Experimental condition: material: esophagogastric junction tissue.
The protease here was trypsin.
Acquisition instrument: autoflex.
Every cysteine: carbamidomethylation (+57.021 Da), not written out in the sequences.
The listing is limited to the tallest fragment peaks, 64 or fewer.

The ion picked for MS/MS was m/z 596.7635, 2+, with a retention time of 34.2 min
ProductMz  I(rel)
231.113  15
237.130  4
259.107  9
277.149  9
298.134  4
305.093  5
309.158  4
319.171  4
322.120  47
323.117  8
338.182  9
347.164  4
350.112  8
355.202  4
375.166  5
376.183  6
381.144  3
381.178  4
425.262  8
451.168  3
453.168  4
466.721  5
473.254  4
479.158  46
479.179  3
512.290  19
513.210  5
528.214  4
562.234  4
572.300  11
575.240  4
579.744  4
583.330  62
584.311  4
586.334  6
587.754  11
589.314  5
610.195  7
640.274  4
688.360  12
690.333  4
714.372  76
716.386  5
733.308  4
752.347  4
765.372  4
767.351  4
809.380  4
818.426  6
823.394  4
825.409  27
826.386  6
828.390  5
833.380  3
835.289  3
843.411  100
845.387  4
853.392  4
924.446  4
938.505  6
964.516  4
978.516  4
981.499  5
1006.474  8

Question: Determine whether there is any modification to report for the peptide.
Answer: Yes. Modification list: an acetaldehyde adduct on the N-terminus.

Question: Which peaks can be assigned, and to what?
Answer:
a2: 322.120
int(SHL): 338.182
b2: 350.112
y3: 425.262
a3: 451.168
b7++: 453.168
b3: 479.158
y4: 512.290
y5: 583.330
prec-H2O++: 587.754
b4: 610.195
y6: 714.372
y7-H2O: 825.409
y7-NH3: 826.386
y7: 843.411
y8: 1006.474

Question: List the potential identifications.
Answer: [+26.0157]-CYEMASHLR
P(correct): 0.90

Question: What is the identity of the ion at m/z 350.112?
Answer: Ion: b2. m/z: 350.112. Corresponds to the first 2 residues (CY), charge 1+.

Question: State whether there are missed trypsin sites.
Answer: Missed sites: 0.

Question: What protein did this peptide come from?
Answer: Profilin-1 (PFN1, P07737), residues 128 to 136.